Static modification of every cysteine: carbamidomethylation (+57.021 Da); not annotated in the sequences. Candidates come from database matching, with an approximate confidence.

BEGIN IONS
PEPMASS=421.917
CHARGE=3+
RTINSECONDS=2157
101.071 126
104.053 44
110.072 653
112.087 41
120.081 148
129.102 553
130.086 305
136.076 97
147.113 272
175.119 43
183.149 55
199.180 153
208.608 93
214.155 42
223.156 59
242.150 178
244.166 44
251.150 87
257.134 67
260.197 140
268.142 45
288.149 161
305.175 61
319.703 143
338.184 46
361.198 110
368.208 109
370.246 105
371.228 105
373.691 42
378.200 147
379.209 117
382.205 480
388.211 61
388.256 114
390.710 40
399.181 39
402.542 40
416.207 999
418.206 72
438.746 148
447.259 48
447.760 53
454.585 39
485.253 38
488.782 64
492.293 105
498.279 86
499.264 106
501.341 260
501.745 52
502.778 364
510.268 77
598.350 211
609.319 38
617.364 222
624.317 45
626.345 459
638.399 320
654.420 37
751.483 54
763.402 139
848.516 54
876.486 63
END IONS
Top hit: RMQPLHIQIK
Match confidence: confident
Mods: none | Matched intensity: 77% | Bond coverage: 8 of 9 | Protein: Zinc finger transcription factor Trps1 (TRPS1, Q9UHF7) | Residues: 1031-1040 | Protein's organism: Homo sapiens | Measured neutral mass: 1262.729 Da | Stretches of unproven order: R1-M2
Fragment matches:
101.071  imm. Q
104.053  imm. M
110.072  imm. H
112.087  imm. R-NH3
129.102  y1-H2O
130.086  y1-NH3
147.113  y1
208.608  b3++
214.155  internal IQ-CO
223.156  internal LH-CO
242.150  internal IQ
251.150  internal LH
257.134  b4++
260.197  y2
288.149  b2
319.703  y5++
370.246  y3-H2O
371.228  y3-NH3
373.691  b6-NH3++
379.209  internal HIQ
382.205  b6++
388.211  a3
388.256  y3
399.181  b3-NH3
416.207  b3
438.746  b7++
492.293  internal LHIQ
501.341  y4
502.778  b8++
598.350  a5
609.319  b5-NH3
626.345  b5
638.399  y5
751.483  y6
763.402  b6
876.486  b7

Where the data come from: The origin of the sample is Homo sapiens. Conditions of this sample: strain: U2OS; treatment: untreated; time: 0 h; extract: His10-SUMO-2 conjugate purification (denaturing). Cleaved with trypsin. Fragmentation: HCD.